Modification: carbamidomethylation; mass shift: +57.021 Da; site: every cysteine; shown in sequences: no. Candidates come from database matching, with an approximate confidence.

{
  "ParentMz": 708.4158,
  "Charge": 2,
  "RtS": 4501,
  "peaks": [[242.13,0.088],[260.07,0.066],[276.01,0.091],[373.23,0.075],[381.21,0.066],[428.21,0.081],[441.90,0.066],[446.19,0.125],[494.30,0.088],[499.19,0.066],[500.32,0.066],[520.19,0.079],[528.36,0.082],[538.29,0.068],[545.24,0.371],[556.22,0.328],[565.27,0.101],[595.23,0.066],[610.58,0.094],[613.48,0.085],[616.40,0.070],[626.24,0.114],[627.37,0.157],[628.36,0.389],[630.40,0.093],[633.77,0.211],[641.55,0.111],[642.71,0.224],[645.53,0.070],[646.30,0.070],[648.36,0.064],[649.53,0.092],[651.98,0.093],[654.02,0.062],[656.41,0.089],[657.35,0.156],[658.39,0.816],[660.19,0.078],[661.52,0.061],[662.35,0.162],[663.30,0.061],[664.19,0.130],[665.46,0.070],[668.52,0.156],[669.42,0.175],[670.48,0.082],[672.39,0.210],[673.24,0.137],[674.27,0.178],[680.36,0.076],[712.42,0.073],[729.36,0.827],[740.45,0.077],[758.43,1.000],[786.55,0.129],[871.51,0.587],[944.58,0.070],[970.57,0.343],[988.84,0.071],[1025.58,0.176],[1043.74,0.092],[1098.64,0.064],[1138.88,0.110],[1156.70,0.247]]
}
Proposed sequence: GLFQVLAGGTVLQL (confident, 99%)
Modified residues: none; Calculated monoisotopic mass: 1414.8184 Da; Mass error: -1.0 ppm; Explained intensity: 54%; Backbone bonds with an ion: 9 of 13; Termini: one end was not made by the enzyme; Residues whose order the peaks leave open: G1-F3, G9-T10, Q13-L14
Peak assignments:
| m/z | ion |
|---|---|
| 758.43 | y8+ |
| 729.36 | b7+ |
| 658.39 | b6+ |
| 871.51 | y9+ |
| 545.24 | b5+ |
| 970.57 | y10+ |
| 1156.70 | b12+ |
| 1025.58 | b11-H2O+ |
| 669.42 | y7-H2O+ |
| 786.55 | b8+ |
| 446.19 | b4+ |
| 630.40 | y6+ |
| 242.13 | y2-H2O+ |
| 528.36 | b5-NH3+ |
| 670.48 | y7-H2O+ M+1 |
| 428.21 | b4-H2O+ |
| 740.45 | y8-H2O+ |
| 373.23 | y3+ |
| 712.42 | b7-NH3+ |
| 944.58 | b10+ |
| 260.07 | y2+ |
| 1098.64 | y11+ |

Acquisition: Species listed for the study: Mus musculus and Rattus norvegicus. Sample details: material: brain membrane fraction; treatment: control IgG affinity purification; method: Orbitrap Elite, CID top10. Cleaved with trypsin. Fragment ions were generated by CID. Fragments were measured at unit resolution, so match them within 0.5 m/z.